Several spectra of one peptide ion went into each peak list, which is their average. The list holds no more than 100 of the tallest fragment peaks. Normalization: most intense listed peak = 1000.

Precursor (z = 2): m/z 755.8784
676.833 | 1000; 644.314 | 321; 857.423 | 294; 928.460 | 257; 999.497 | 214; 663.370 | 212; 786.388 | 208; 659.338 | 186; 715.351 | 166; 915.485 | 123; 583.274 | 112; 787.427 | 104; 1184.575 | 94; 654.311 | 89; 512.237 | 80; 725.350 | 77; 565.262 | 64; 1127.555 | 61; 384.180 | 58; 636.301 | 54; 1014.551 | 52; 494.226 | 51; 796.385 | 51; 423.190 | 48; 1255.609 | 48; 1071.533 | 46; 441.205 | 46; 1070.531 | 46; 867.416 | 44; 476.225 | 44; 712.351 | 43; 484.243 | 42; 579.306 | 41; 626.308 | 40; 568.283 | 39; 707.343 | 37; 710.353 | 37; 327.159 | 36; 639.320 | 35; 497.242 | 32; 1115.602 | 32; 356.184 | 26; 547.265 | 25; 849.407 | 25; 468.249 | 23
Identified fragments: 476.225 y_4 | 547.265 y_5 | 644.314 y_6 | 715.351 y_7 | 786.388 y_8 | 857.423 y_9 | 928.460 y_10 | 999.497 y_11 | 1070.531 y_12 | 1127.555 y_13 | 1184.575 y_14 | 1255.609 y_15 | 676.833 y_16²⁺ | 712.351 y_17²⁺ | 327.159 b_4 | 384.180 b_5 | 441.205 b_6 | 512.237 b_7 | 583.274 b_8 | 654.311 b_9 | 725.350 b_10 | 796.385 b_11 | 867.416 b_12 | 626.308 y_6-H2O | 423.190 b_6-H2O | 494.226 b_7-H2O | 565.262 b_8-H2O | 636.301 b_9-H2O | 707.343 b_10-H2O | 849.407 b_12-H2O | 356.184 a_5 | 484.243 a_7 | 1071.533 y_12 M+1
Likeliest peptide: SAPAGGAAAAAAPAAEEK
Probability: 99%
Modified residues: none

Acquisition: Biological source: Zea mays. Acquired with CID fragmentation.